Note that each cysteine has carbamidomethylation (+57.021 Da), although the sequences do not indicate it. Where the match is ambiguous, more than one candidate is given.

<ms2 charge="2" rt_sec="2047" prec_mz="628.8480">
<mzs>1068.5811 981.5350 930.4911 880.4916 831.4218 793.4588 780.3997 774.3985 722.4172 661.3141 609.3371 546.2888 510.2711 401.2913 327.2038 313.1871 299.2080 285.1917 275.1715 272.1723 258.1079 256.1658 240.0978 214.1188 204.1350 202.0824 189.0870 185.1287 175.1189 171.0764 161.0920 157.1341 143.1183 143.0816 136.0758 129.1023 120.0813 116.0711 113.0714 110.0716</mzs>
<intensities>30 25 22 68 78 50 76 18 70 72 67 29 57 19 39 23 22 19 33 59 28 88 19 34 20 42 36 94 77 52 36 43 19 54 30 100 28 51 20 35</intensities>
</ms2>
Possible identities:
* IAAAVGIN(+0.98)GDVAGK: 99%
Modified residues: deamidation on N8 | Mass error: +3.4 ppm | Explained intensity: 40% | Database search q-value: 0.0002 | Source protein: GMP reductase (guaB1, A0ABY6I5N4) | Species: Streptomyces peucetius | Precursor neutral mass: 1255.681 Da
Matched peaks: 129.1023 y1-H2O, 157.1341 a2, 185.1287 b2, 204.1350 y2, 214.1188 int. AAA, 256.1658 b3, 275.1715 y3, 299.2080 a4, 313.1871 int. AAAV, 327.2038 b4, 546.2888 y6, 661.3141 y7, 774.3985 y8, 831.4218 y9, 930.4911 y10

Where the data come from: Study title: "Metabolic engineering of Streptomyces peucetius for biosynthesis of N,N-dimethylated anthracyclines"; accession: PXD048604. Source species: Streptomyces peucetius subsp. caesius. Digestion enzyme: trypsin. Fragmentation: HCD; instrument: Q Exactive HF.